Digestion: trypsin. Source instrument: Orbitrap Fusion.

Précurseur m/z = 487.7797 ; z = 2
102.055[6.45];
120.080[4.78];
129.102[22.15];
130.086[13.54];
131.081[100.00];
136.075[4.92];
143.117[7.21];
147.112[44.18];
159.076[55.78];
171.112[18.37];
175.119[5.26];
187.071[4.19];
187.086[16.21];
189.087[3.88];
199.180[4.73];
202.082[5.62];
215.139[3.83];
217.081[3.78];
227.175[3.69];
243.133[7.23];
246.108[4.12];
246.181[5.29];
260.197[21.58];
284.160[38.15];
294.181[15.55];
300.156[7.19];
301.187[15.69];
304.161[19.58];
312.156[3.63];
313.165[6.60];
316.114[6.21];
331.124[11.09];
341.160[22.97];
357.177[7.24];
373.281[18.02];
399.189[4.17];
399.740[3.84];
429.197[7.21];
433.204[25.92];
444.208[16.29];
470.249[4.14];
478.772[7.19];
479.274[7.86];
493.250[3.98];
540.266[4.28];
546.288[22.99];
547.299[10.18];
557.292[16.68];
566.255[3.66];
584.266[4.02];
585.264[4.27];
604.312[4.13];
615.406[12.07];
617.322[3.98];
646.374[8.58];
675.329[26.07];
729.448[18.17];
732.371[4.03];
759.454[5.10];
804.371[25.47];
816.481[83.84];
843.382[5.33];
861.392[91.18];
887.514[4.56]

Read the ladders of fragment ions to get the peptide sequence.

Precursor m/z 487.7797 at 2+ works out to 973.545 Da neutral mass.

y ions, from the C-terminus, starting at water plus a proton (19.018):
y1 147.112: +128.094 = K
y2 260.197: +113.085 = L/I
y3 373.281: +113.084 = L/I
y5 615.406: +242.125 = a gap that could be E + L/I, or K + N
y6 729.448: +114.042 = N
y7 816.481: +87.033 = S
y8 887.514: +71.033 = A
Interval from the last y ion to the full peptide (MH+): 87.04 = S

b ions, from the N-terminus, starting at a proton (1.007):
b2 159.076: +158.069 = a gap that could be A + S, or G + T
b3 246.108: +87.032 = S

What the steps support is SASN[242.125 Da]LLK; they leave the rest open. Read L as L or I.

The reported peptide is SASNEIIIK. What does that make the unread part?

EI weighs 242.127, for the gap of 242.125.
Peptide mass: 973.544 Da (calculated).

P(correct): 99%
Fragment annotation: 131.08 [a2], 816.48 [y7], 159.08 [b2], 147.11 [y1], 129.10 [y1-H2O], 260.20 [y2], 729.45 [y6], 373.28 [y3], 444.21 [internal SNEI], 130.09 [y1-NH3], 615.41 [y5], 331.12 [internal SNE], 479.27 [prec-H2O^2 M+1], 357.18 [internal NEI], 243.13 [internal EI], 478.77 [prec-H2O^2], 102.06 [imm E], 202.08 [internal SN], 199.18 [internal II-CO], 887.51 [y8], 246.11 [b3], 584.27 [b6-H2O], 399.74 [y7-H2O^2], 215.14 [internal EI-CO], 227.18 [internal II]